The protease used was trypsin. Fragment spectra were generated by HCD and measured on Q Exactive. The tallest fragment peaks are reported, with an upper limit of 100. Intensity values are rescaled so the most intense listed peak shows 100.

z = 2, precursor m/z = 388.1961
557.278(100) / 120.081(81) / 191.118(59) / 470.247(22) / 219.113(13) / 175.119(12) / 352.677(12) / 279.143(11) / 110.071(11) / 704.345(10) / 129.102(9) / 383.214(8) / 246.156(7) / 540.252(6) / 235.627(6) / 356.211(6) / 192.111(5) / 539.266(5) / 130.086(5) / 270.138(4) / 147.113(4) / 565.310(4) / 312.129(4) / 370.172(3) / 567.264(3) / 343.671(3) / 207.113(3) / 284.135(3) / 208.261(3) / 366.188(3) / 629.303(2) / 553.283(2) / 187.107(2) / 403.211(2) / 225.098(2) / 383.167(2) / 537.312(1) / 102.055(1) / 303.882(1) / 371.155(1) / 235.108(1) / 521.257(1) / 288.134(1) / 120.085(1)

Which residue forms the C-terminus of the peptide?
Arginine (R).

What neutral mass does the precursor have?
774.378 Da, from (m/z − 1.00728) × 2.

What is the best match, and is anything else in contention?
AFSSHAR (0.99)

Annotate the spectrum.
175.119 = y1 | 246.156 = y2 | 383.214 = y3 | 470.247 = y4 | 235.627 = y4²⁺ | 557.278 = y5 | 279.143 = y5²⁺ | 704.345 = y6 | 352.677 = y6²⁺ | 219.113 = b2 | 366.188 = y3-NH3 | 539.266 = y5-H2O | 540.252 = y5-NH3 | 270.138 = y5-H2O²⁺ | 343.671 = y6-H2O²⁺ | 288.134 = b3-H2O | 191.118 = a2 | 207.113 = internal-FS-CO | 225.098 = internal-SH | 235.108 = internal-FS | 312.129 = internal-SSH | 383.167 = internal-SSHA | 110.071 = immonium H | 120.081 = immonium F

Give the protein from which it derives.
Protein phosphatase Mn(2+)-dependent 1K (PPM1K, Q8N3J5), residues 170 to 176.

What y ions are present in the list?
y1, y2, y3, y4, y5 and y6.